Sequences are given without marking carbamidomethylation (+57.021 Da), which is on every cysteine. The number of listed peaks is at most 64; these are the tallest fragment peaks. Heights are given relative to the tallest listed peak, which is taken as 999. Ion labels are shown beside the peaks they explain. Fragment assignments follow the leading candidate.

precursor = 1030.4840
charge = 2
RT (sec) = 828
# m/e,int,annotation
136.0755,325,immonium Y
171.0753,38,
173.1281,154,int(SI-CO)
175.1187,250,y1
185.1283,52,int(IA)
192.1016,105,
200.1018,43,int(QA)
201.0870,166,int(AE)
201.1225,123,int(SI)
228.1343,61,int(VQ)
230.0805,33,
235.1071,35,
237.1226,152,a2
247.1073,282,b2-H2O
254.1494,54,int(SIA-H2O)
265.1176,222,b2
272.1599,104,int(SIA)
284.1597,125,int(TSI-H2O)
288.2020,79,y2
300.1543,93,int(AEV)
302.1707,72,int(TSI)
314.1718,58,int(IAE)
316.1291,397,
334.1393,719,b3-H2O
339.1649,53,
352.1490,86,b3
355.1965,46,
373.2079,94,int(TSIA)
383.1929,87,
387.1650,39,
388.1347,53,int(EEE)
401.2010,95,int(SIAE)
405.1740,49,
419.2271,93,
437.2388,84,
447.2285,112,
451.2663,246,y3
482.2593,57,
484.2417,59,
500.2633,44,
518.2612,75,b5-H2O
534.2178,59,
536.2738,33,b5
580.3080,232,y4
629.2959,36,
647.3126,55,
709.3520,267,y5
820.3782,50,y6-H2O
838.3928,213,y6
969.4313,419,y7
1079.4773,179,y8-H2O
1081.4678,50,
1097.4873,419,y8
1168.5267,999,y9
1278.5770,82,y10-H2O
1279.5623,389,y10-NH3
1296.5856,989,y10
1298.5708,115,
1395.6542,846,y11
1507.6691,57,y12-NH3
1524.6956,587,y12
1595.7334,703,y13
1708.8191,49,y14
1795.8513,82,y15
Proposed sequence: YTSIAEVQAQMEEEYLR (prob. 99%)
PTMs: none | Theoretical neutral mass: 2058.9568 Da | Mass error: -1.6 ppm | Matched intensity: 86% | Backbone bonds with an ion: 15 of 16 | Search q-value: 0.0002 | Observed mass: 2058.953 Da | Residues the ladder does not order: Y1-T2

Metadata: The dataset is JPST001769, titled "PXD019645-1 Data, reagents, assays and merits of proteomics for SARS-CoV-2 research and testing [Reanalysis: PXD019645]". Digestion protease: trypsin. Spectra were acquired on Orbitrap Fusion Lumos.